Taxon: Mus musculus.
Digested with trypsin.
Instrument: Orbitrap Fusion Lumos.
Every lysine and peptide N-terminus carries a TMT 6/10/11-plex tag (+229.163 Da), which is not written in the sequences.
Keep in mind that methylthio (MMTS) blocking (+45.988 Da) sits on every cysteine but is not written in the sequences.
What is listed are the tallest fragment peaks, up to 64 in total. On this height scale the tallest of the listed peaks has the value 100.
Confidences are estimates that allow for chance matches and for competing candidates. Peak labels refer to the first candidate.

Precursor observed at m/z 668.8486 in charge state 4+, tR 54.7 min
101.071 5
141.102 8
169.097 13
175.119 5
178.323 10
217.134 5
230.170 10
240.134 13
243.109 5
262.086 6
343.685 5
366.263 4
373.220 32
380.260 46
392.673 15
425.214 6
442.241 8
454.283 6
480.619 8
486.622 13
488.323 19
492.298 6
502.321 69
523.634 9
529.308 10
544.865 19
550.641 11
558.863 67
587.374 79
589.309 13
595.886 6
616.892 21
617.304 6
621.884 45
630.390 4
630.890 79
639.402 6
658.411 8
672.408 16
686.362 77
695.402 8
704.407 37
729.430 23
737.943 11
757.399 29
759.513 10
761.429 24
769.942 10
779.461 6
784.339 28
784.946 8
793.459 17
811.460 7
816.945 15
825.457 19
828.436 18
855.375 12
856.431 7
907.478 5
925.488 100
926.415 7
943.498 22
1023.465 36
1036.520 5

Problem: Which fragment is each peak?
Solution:
175.12,y1
373.22,y3
784.34,y6
392.67,y6(2+)
855.38,y7
926.42,y8
1023.47,y9
759.51,b3
380.26,b3(2+)
502.32,b5(2+)
558.86,b6(2+)
587.37,b7(2+)
630.89,b8(2+)
704.41,b9(2+)
761.43,b10(2+)
825.46,b11(2+)
442.24,y4-H3PO4
589.31,y5-H3PO4
686.36,y6-H3PO4
343.69,y6-H3PO4(2+)
757.40,y7-H3PO4
828.44,y8-H3PO4
925.49,y9-H3PO4
621.88,b8-H2O(2+)
695.40,b9-H2O(2+)
816.95,b11-NH3(2+)
141.10,internal PA-CO
169.10,internal PA
240.13,internal PAA
243.11,internal NQ
262.09,internal M(ox)N
101.07,immonium Q
230.17,cleaved tag

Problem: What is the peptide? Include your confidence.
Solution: TAKPFLGSM(ox)NQPAAPFS(ph)PTR
ID confidence: almost certain

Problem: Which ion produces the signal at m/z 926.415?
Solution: That peak, m/z 926.415, is y8: the last 8 residues (AAPFSPTR), charge 1+.

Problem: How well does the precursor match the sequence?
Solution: theoretical_mz=668.8473; error=+2.0 ppm.

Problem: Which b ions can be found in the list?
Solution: b3, b5, b6, b7, b8, b9, b10 and b11.

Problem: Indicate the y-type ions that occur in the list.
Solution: y1, y3, y6, y7, y8 and y9.